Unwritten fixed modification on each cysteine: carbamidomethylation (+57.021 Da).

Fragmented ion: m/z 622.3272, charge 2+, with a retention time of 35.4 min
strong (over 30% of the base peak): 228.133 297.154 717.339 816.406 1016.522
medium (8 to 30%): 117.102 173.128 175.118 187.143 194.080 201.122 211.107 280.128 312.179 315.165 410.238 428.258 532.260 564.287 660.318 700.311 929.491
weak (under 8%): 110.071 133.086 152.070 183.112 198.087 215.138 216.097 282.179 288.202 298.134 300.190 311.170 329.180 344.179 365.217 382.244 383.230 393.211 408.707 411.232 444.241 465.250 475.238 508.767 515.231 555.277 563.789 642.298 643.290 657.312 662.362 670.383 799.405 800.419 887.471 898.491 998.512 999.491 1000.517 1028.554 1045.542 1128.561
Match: VQSIVGQGYHR (near certain)
Modified residues: none | Formula: C54H86N18O16 | Taxon: Homo sapiens | Order taken from the database: V1-Q2
Peak assignments: 175.12 = y1, 312.18 = y2, 475.24 = y3, 532.26 = y4, 660.32 = y5, 717.34 = y6, 816.41 = y7, 408.71 = y7++, 929.49 = y8, 465.25 = y8++, 1016.52 = y9, 508.77 = y9++, 228.13 = b2, 315.17 = b3, 515.23 = y4-NH3, 643.29 = y5-NH3, 700.31 = y6-NH3, 998.51 = y9-H2O, 999.49 = y9-NH3, 563.79 = y10-H2O++, 211.11 = b2-NH3, 297.15 = b3-H2O, 410.24 = b4-H2O, 173.13 = int SI-CO, 183.11 = int SI-H2O, 198.09 = int QS-H2O, 201.12 = int SI, 216.10 = int QS, 282.18 = int SIV-H2O, 300.19 = int SIV, 311.17 = int QSI-H2O, 329.18 = int QSI, 110.07 = immonium H

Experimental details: This sample is of Homo sapiens origin. MS/MS fragmentation: HCD.